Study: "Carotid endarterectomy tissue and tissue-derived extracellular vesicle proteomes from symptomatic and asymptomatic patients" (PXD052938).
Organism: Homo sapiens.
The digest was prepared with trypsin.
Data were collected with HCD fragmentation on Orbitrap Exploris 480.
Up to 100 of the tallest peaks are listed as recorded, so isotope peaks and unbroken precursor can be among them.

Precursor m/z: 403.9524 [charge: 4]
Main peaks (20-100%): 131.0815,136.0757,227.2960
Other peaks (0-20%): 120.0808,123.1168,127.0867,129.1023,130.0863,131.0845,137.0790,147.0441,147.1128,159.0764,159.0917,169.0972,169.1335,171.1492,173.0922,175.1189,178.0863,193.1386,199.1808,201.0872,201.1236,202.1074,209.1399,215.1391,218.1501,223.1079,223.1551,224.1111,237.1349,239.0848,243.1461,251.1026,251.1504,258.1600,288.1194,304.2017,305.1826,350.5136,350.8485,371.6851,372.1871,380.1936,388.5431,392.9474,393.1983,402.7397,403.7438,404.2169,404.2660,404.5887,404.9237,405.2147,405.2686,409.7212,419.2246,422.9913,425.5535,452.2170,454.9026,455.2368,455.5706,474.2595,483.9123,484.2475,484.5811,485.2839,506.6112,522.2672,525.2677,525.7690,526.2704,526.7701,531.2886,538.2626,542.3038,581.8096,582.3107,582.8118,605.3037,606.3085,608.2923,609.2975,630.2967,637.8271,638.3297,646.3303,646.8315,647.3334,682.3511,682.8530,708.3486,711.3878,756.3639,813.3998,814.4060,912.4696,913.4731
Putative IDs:
- YSAELHVAHWNSAK (confident)
Modified residues: none
Elemental formula: C73H105N21O21
Calculated monoisotopic mass: 1611.7794 Da
Cleavages seen: 13 of 13
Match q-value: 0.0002
Protein: Carbonic anhydrase 1 (CA1, P00915)
Residues: 115-128
Protein's organism: Homo sapiens
Measured neutral mass: 1611.780 Da
Order taken from the database: none
Peak identities: 129.10 is y1-18, 130.09 is y1-17, 136.08 is Y immonium, 137.08 is Y immonium+i, 147.11 is y1, 159.09 is W immonium, 201.12 is y2-17, 218.15 is y2, 223.11 is a2, 251.10 is b2, 288.12 is SAE internal, 305.18 is y3, 350.51 is y9^3, 371.69 is y6^2, 380.19 is ELH internal, 419.22 is y4, 454.90 is y12^3, 483.91 is y13^3, 525.27 is y9^2, 581.81 is y10^2, 605.30 is y5, 606.31 is y5+i, 646.33 is y11^2, 813.40 is y7, 912.47 is y8